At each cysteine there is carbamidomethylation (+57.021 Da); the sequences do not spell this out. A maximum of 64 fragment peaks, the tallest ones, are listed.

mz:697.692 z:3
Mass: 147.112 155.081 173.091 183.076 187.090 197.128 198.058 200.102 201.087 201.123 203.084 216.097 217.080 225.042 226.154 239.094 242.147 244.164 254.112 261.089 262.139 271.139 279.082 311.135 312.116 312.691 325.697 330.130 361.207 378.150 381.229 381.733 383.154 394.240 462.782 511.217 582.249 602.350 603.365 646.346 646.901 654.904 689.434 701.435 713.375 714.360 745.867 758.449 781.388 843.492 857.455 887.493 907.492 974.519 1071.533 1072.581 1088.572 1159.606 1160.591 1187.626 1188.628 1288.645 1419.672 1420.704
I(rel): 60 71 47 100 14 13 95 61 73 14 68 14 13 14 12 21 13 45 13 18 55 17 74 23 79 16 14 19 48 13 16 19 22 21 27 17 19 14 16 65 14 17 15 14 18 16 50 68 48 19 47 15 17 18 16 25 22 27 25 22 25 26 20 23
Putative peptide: MM[Oxidation]VGNNLKDTQLQQIVDK
Estimated probability: 50%
Also possible: M[Oxidation]MVGNNLKDTQLQQIVDK, 50%
Interpreted peaks (first sequence): 147.112 [y1], 262.139 [y2], 279.082 [b2], 361.207 [y3], 378.150 [b3], 602.350 [y5], 713.375 [y6-NH3], 843.492 [y7], 857.455 [y15++], 1187.626 [y10], 1188.628 [y10 isotope]
Probably co-isolated: EAEAQAAMEANSEGSLTRPK, charge 3, m/z 697.33; its peaks: 201.087 [b2], 244.164 [y2], 330.130 [b3], 758.449 [y7], 887.493 [y8], 974.519 [y9], 1088.572 [y10], 1159.606 [y11], 1288.645 [y12]

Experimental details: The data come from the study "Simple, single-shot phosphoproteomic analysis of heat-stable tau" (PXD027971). The study covers Macaca mulatta and Rattus norvegicus. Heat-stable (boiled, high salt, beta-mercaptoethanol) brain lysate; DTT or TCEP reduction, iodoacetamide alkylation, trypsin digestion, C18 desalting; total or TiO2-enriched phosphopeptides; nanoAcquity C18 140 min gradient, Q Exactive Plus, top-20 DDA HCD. Recorded for this sample: material: dorsolateral prefrontal cortex; time: 7 years of age; age group: young; extract: heat-stable fraction, total lysate (unenriched). The protease here was trypsin.